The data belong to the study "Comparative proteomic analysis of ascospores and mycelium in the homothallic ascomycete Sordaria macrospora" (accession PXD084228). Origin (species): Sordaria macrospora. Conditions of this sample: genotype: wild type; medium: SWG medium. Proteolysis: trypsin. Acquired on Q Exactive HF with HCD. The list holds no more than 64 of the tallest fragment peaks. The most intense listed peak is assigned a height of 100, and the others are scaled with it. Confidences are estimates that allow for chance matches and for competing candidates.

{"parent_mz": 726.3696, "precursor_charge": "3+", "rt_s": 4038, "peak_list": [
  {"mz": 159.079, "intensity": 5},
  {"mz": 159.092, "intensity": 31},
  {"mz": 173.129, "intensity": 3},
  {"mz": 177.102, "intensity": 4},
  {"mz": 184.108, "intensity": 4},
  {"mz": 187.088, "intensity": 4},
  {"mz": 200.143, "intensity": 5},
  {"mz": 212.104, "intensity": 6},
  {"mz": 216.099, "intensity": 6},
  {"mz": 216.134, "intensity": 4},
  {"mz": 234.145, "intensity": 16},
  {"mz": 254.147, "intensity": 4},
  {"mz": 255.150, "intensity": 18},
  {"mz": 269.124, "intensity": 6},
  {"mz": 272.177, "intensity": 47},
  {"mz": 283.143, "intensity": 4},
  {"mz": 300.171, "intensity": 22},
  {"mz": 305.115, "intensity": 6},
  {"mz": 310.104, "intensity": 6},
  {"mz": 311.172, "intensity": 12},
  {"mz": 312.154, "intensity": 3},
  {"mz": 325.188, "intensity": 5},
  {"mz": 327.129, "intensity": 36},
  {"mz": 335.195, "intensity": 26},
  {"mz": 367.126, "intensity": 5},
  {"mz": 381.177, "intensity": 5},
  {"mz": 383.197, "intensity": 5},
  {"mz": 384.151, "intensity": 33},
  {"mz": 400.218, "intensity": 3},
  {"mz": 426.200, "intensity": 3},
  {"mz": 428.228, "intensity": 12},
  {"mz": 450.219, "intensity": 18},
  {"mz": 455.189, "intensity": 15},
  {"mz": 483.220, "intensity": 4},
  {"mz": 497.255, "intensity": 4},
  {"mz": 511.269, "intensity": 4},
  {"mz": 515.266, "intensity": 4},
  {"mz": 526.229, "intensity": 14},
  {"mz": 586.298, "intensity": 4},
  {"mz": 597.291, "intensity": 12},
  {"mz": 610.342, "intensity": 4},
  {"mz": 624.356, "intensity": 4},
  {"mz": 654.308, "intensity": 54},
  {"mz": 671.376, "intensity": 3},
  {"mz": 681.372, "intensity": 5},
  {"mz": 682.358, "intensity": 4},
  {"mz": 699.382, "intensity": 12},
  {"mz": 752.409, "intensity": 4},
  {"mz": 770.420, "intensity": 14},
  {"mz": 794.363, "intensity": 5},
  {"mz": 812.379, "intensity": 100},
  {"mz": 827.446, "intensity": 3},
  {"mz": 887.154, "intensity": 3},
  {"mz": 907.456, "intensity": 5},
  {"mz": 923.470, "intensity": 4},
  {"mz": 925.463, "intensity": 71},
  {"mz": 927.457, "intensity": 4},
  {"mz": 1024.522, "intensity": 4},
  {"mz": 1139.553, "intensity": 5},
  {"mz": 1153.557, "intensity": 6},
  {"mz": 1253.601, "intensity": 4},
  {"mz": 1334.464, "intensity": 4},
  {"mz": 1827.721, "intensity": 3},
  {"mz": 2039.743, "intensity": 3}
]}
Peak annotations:
159.09,Imm-W
184.11,int. PN-CO
212.10,int. PN
216.10,int. QS
216.13,y2-H2O
234.15,y2
269.12,int. GPN
272.18,a2
300.17,b2
327.13,int. PND
335.20,y3
384.15,int. GPND
400.22,int. QSLA
426.20,int. PNDV
428.23,b3
450.22,y4
497.26,b4-H2O
515.27,b4
597.29,y5
610.34,b5-H2O
654.31,y6
681.37,b6-H2O
682.36,b6-NH3
699.38,b6
752.41,b7-H2O
770.42,b7
794.36,y8-H2O
812.38,y8
827.45,b8
907.46,b9-NH3
925.46,y9
1024.52,y10
1139.55,y11
1153.56,b11
1253.60,y12
Best match: WIQSLAAGPNDVLSAGFDTSK (near certain, 99%)
Modifications: none | Elemental formula: C97H149N25O32 | Monoisotopic mass: 2176.0800 Da | Precursor error: +3.2 ppm | Matched intensity: 78% | Backbone bonds with an ion: 16 of 20 | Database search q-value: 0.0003 | Protein: D-isomer specific 2-hydroxyacid dehydrogenase NAD-binding domain-containing protein (SMACR_09303, A0A8S8ZUD4) | Location: 92-112 | Protein's organism: Sordaria macrospora